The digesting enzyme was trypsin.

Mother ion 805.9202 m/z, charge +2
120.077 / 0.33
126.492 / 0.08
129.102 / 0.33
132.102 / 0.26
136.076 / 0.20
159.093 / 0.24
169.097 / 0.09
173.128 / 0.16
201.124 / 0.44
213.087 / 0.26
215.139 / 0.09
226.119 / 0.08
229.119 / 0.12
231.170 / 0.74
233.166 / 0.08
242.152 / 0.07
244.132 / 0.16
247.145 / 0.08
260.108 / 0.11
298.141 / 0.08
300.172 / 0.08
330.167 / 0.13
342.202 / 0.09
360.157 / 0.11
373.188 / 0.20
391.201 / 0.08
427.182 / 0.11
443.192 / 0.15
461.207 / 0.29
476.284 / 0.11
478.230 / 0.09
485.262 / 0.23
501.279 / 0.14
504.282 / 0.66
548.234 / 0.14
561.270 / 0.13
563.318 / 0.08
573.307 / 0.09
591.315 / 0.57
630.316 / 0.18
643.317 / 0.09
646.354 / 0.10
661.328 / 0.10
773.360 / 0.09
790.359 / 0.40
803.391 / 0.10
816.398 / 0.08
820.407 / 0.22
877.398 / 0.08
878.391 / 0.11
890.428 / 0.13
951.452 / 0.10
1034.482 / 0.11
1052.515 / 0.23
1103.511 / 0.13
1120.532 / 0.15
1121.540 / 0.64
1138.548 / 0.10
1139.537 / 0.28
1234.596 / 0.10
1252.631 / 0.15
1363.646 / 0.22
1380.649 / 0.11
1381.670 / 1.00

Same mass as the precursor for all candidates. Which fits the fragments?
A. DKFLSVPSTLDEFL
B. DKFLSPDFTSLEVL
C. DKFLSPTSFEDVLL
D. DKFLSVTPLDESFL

B, which is DKFLSPDFTSLEVL.

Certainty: secure, 99%
Peak assignments:
- y1, 132.10
- b2-H2O, 226.12
- y2, 231.17
- b2, 244.13
- int SLE, 330.17
- y3-H2O, 342.20
- int PDF, 360.16
- b3-H2O, 373.19
- b3, 391.20
- int PDFT, 461.21
- b4, 504.28
- int PDFTS, 548.23
- b10-NH3++, 561.27
- a5, 563.32
- b5-H2O, 573.31
- b5, 591.32
- b7, 803.39
- b9-NH3, 1034.48
- b10-H2O, 1120.53
- b10, 1138.55
- b11-NH3, 1234.60
- b12-NH3, 1363.65
- b12, 1380.65